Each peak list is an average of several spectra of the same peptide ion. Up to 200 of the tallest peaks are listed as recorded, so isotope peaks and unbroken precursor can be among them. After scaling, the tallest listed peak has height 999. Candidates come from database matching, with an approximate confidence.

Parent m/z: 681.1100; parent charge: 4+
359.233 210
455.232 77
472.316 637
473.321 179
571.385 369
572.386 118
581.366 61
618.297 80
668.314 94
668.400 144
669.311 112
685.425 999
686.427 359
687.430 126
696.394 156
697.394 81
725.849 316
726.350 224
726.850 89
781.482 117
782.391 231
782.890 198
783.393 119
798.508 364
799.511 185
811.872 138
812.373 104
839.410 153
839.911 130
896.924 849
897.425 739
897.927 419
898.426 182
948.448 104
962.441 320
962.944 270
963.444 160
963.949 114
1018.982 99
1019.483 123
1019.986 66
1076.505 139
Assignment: AVHFYLQEHPDLINDMLNVLALR (0.99)
Mods: none
Explained intensity: 92%
Bond coverage: 12 of 22
Annotation: y3 359.23 | b4 455.23 | y4 472.32 | y4 isotope 473.32 | y5 571.39 | y5 isotope 572.39 | b5 618.30 | int PDLIND 668.31 | y6-NH3 668.40 | b11 2+ 669.31 | y6 685.43 | y6 isotope 686.43 | y6 2nd isotope 687.43 | b12 2+ 725.85 | b12 2+ isotope 726.35 | b12 2+ 2nd isotope 726.85 | y7-NH3 781.48 | b13 2+ 782.39 | b13 2+ isotope 782.89 | b13 2+ 2nd isotope 783.39 | y7 798.51 | y7 isotope 799.51 | b14 2+ 839.41 | b14 2+ isotope 839.91 | b15 2+ 896.92 | b15 2+ isotope 897.43 | b15 2+ 2nd isotope 897.93 | b15 2+ 3rd isotope 898.43 | b16 2+ 962.44 | b16 2+ isotope 962.94 | b16 2+ 2nd isotope 963.44 | b16 2+ 3rd isotope 963.95 | b17 2+ 1018.98 | b17 2+ isotope 1019.48 | b17 2+ 2nd isotope 1019.99

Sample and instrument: Species sampled: Zea mays. Tandem mass spectra were obtained by CID.